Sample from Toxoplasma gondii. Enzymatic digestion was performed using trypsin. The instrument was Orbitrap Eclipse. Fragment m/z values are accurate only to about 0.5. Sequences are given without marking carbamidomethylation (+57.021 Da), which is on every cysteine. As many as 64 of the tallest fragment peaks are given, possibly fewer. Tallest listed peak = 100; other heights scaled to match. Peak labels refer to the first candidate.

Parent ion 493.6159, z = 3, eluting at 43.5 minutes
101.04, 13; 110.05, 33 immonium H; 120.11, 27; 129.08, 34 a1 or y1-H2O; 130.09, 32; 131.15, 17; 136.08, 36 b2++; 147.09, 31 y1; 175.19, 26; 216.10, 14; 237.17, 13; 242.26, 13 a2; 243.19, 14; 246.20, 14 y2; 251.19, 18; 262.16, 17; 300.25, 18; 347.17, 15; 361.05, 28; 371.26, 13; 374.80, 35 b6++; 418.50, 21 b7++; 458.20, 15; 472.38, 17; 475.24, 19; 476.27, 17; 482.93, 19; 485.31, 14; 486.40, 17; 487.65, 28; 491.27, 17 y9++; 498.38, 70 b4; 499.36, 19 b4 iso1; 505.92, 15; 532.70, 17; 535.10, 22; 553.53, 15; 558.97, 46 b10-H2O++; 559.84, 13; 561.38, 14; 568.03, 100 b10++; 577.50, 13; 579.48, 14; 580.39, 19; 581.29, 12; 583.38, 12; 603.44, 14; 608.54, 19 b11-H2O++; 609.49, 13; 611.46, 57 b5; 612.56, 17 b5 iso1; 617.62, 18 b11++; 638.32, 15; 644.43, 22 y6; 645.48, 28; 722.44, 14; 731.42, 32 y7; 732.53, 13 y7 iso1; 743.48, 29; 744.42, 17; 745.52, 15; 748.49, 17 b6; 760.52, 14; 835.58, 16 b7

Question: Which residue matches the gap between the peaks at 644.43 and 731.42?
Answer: Here the gap is 86.99, a match for serine (S) with its residue mass of 87.03.

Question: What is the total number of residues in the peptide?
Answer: 13 residues in total.

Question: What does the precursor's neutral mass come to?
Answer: By the relation M = (m/z − 1.00728) × 3, M is 1477.826 Da.

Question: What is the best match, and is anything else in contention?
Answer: RLIDLHSPSDVVK (confidence 99%)

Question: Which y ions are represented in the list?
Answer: y1, y2, y6, y7 and y9.

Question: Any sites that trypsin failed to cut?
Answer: 1, on the C-terminal side of R1.

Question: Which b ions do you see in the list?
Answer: b2, b4, b5, b6, b7, b10 and b11.